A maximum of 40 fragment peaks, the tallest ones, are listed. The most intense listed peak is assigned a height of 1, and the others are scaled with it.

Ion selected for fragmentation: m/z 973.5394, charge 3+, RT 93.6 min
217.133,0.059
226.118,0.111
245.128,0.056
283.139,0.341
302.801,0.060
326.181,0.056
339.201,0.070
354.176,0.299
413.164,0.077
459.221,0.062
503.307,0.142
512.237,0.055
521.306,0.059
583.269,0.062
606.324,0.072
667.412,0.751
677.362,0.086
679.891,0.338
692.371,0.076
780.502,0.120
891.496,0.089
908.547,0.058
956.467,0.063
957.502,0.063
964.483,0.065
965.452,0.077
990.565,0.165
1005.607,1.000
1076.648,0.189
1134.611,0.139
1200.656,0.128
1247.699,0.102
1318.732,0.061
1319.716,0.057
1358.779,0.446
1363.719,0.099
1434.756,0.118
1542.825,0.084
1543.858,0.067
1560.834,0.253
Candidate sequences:
1. GPPPSGIATLVSGIAGGGAPGQAPGALPGPGLVK: 0.90
Modifications: none; Formula: C131H216N36O39; Mass error: -2.1 ppm; Intensity explained: 80%; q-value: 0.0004; From protein: Dynactin subunit 1 (Dctn1, E9Q586)
Ions assigned: {"GAP internal": 226.118, "PGQ internal": 283.139, "PGAL internal": 339.201, "APGQ internal": 354.176, "y11^2": 503.307, "PGPGLV internal": 521.306, "b7": 606.324, "y7": 667.412, "b8": 677.362, "y15^2": 679.891, "y8": 780.502, "b10": 891.496, "y10": 908.547, "b11": 990.565, "y11": 1005.607, "y12": 1076.648, "b13": 1134.611, "b14": 1247.699, "b15": 1318.732, "y15": 1358.779, "b19-H2O": 1542.825, "y18": 1543.858, "b19": 1560.834}

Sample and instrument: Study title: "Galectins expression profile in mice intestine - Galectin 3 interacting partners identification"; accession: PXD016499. Source organism: Mus musculus. Sample details: strain: C57BL/6; material: jejunum enterocytes. Proteolysis: trypsin. Fragment ions were generated by HCD.